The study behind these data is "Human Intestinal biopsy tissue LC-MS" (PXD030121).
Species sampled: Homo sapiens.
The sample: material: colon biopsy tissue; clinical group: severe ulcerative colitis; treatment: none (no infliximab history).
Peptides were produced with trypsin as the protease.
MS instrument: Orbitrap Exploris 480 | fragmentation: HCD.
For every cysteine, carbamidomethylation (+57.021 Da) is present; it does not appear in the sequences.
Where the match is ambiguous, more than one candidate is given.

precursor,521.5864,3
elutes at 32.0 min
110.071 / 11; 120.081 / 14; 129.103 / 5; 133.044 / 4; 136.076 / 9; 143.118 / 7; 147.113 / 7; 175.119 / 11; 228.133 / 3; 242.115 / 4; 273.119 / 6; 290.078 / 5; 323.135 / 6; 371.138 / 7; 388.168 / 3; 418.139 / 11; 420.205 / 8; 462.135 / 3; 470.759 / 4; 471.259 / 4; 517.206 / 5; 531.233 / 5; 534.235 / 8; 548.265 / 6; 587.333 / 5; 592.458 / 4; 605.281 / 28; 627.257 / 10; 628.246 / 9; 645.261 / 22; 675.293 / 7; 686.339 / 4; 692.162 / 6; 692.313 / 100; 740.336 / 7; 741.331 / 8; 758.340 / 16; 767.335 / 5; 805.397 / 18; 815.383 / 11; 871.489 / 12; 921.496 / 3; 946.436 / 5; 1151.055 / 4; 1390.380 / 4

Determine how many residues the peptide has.
13 residues.

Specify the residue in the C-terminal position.
R, that is, arginine.

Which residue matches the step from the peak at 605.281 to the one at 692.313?
The residue matching the gap of 87.032 is serine (S), residue mass 87.032.

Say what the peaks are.
175.119 = y1 +R, 420.205 = y3 +MN, 548.265 = y4 +Q, 605.281 = y5 +G, 692.313 = y6 +S, 805.397 = y7 +I, 228.133 = b2 +QV, 388.168 = b3 +C, 517.206 = b4 +E, 645.261 = b5 +Q, 758.340 = b6 +L, 531.233 = y4-NH3, 675.293 = y6-NH3, 371.138 = b3-NH3, 627.257 = b5-H2O, 628.246 = b5-NH3, 740.336 = b6-H2O, 741.331 = b6-NH3, 273.119 = internal-SGQ, 290.078 = internal-CE, 418.139 = internal-CEQ, 133.044 = imm(C(cam))

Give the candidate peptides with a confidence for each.
* QVCEQLISGQMNR [near certain, 99%]

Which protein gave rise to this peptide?
Collagen alpha-1(XII) chain (COL12A1, Q99715), residues 2910 to 2922.

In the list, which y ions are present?
y1, y3, y4, y5, y6 and y7.

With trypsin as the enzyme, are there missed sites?
No, none.